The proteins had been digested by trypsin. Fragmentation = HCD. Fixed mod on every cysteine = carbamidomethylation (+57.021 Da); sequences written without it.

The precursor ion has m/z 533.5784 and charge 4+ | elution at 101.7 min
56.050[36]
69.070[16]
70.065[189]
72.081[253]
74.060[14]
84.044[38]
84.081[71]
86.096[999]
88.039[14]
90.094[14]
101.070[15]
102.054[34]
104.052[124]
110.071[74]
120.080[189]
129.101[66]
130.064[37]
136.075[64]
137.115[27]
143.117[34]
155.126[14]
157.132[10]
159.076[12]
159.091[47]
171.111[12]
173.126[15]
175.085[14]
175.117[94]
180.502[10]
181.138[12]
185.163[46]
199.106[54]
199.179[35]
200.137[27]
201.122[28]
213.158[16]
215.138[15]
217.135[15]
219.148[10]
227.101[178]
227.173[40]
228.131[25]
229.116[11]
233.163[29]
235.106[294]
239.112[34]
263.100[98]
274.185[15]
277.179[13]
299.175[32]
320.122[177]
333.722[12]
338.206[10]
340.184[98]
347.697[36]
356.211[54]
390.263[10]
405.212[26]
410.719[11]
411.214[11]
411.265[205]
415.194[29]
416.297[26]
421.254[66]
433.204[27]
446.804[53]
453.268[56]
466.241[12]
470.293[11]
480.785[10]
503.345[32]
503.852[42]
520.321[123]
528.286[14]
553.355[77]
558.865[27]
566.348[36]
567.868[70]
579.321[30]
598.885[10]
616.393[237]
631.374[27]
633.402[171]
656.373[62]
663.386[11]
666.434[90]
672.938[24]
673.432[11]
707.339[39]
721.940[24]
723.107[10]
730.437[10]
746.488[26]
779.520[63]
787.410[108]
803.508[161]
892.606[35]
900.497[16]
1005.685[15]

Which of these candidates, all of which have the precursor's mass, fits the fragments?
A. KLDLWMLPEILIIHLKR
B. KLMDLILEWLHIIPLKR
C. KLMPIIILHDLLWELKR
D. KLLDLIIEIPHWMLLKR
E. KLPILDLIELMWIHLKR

A, i.e. KLDLWMLPEILIIHLKR. Looking at matched b and y ions, we get 20 for A, 2 for B, 2 for C, 3 for D and 6 for E.

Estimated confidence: 99%
Matched peaks: 70.065 [imm P], 84.044 [imm E-H2O], 84.081 [imm K-NH3], 86.096 [imm L/I], 88.039 [imm D], 102.054 [imm E], 104.052 [imm M], 110.071 [imm H], 159.091 [imm W], 175.117 [y1], 199.106 [int(PE-CO)], 199.179 [int(IL-CO)], 200.137 [y3-NH3++], 201.122 [int(LD-CO)], 227.101 [int(PE)], 227.173 [int(IL)], 229.116 [int(LD)], 277.179 [y4++], 333.722 [y5++], 340.184 [b3-NH3], 390.263 [y6++], 411.265 [y10+++], 415.194 [int(DLW)], 416.297 [y3], 446.804 [y7++], 453.268 [b4-NH3], 470.293 [b4], 503.345 [y8++], 553.355 [y4], 558.865 [y9-H2O++], 566.348 [int(PEILI)], 567.868 [y9++], 616.393 [y10++], 656.373 [b5], 666.434 [y5], 672.938 [y11++], 779.520 [y6], 787.410 [b6], 892.606 [y7], 900.497 [b7], 1005.685 [y8]